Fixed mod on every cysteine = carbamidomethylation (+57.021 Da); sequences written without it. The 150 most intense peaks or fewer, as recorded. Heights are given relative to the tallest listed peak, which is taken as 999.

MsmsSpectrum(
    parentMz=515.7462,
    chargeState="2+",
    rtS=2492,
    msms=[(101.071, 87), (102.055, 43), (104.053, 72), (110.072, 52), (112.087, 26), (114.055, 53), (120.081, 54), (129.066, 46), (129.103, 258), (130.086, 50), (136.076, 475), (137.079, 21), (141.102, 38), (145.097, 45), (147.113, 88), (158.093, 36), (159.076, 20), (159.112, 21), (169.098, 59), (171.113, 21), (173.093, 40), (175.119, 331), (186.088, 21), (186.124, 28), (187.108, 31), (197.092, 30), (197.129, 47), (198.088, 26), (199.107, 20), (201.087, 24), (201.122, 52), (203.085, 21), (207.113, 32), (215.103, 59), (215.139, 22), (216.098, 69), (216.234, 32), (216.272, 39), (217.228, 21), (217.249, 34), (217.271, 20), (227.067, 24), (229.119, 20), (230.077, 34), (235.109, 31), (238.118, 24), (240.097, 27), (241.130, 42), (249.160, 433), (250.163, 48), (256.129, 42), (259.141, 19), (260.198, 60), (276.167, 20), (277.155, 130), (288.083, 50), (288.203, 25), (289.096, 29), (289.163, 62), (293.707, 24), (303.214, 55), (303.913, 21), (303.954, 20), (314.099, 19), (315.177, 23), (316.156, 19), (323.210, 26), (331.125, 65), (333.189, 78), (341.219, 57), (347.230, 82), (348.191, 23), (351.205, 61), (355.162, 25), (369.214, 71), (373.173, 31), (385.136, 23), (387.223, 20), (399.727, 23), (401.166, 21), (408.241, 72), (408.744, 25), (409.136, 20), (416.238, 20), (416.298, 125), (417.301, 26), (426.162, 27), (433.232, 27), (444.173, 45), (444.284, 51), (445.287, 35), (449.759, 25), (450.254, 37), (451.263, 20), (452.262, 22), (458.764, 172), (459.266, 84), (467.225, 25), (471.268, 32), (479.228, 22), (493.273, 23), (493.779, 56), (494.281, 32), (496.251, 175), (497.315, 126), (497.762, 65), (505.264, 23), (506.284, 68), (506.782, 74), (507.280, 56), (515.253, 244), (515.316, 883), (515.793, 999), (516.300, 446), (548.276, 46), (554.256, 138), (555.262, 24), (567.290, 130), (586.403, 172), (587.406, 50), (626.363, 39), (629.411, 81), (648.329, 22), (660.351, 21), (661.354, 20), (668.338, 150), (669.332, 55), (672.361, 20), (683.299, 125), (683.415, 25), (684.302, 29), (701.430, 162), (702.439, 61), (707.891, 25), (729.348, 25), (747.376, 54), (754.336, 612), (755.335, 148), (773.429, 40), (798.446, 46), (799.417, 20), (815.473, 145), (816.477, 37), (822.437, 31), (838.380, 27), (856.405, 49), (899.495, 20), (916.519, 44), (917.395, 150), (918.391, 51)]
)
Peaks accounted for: 175.119 -> y1, 467.225 -> y3, 554.256 -> y4, 683.299 -> y5, 754.336 -> y6, 917.395 -> y7, 277.155 -> b2, 348.191 -> b3, 158.093 -> y1-17, 259.141 -> b2-18, 249.160 -> a2, 102.055 -> imm E, 112.087 -> imm R-17, 136.076 -> imm Y, 137.079 -> imm Y M+1, 250.163 -> a2 M+1, 555.262 -> y4 M+1, 684.302 -> y5 M+1, 755.335 -> y6 M+1, 918.391 -> y7 M+1
Top hit: LYAESYER
ID confidence: 99%
Mods: none
Molecular formula: C46H67N11O16
Monoisotopic mass: 1029.4767 Da
Precursor mass error: +1.1 ppm
Explained intensity: 25%
Bond coverage: 6 of 7
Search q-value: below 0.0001
Organism: Mus musculus
Stretches of unproven order: Y6-E7

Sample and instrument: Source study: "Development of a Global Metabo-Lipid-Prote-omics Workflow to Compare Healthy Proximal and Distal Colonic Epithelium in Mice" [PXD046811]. The sample under study is from Mus musculus. Sample details: genotype: wild type; health: healthy. Digested with trypsin. Run on Q Exactive HF-X, fragmented with HCD.